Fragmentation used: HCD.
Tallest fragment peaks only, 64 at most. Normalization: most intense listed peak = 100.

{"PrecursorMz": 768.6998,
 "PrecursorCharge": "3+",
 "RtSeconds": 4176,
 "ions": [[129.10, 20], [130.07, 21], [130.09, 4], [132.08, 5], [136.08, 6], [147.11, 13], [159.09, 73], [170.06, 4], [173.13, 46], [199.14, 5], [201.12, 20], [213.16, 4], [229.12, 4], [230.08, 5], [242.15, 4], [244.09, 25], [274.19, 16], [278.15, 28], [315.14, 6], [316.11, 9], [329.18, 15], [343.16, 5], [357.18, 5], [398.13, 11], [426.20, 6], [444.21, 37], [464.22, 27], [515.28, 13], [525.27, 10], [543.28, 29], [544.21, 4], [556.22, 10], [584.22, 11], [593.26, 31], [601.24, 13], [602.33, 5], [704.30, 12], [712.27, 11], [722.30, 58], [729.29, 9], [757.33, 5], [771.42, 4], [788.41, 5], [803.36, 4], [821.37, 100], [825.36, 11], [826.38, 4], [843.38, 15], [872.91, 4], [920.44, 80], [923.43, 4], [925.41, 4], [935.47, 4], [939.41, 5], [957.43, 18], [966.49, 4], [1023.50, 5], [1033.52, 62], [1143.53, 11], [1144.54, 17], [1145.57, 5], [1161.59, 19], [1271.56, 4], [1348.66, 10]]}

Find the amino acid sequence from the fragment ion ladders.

A neutral mass of 2303.078 Da follows from the precursor at m/z 768.6998 with charge 3+.

y-ion ladder, read starting at the C-terminus, from H2O plus a proton (19.018):
y1 147.11: +128.09 = K
y2 278.15: +131.04 = M
y? 464.22: +186.07 = a gap (could be W, or A + D, or E + G, in either order)
y? 593.26: +129.04 = E
y? 722.30: +129.04 = E
y? 821.37: +99.07 = V
y? 920.44: +99.07 = V
y? 1033.52: +113.08 = L/I
y? 1161.59: +128.07 = Q
Step from the final y ion to the whole peptide (MH+): 1142.49 = an unread stretch

With a proton (1.007) as the starting point, the b ladder from the N-terminus reads:
b2 201.12: +200.11 = a gap (could be L/I + S, or T + V, in either order)
b3 329.18: +128.06 = Q
b4 444.21: +115.03 = D
b5 543.28: +99.07 = V
b? 843.38: +300.10 = an unread stretch
b? 957.43: +114.05 = N
b? 1271.56: +314.13 = a gap (could be Q + W, in either order)

The complement of y 1161.59 lies 186.07 from b 957.43: W

These steps get as far as <200.11>QDV<300.10>NWQLVVEE<186.07>MK, leaving the gaps open. Mass does not tell L from I, so L stands for either.

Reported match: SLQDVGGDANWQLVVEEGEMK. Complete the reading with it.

200.11 = SL (calculated 200.116)
300.10 = GGDA (calculated 300.107)
186.07 = GE (calculated 186.064)
Total: 2303.074 Da calculated, 2303.078 Da from the precursor.

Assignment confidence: near certain, 99%
Peak identities: y1-H2O at 129.10; y1-NH3 at 130.09; y1 at 147.11; imm. W at 159.09; a2 at 173.13; VV internal at 199.14; b2 at 201.12; LV internal at 213.16; VE internal at 229.12; GGD internal at 230.08; LQ internal at 242.15; QD internal at 244.09; y2 at 278.15; WQ internal at 315.14; EEG internal at 316.11; b3 at 329.18; QDV internal at 343.16; LQD internal at 357.18; b4-H2O at 426.20; b4 at 444.21; y4 at 464.22; a5 at 515.28; b5-H2O at 525.27; b5 at 543.28; y5 at 593.26; y6-H2O at 704.30; y6 at 722.30; y7-H2O at 803.36; y7 at 821.37; b9 at 843.38; y8 at 920.44; b10-H2O at 939.41; b10 at 957.43; y9 at 1033.52; y10 at 1161.59; b12 at 1271.56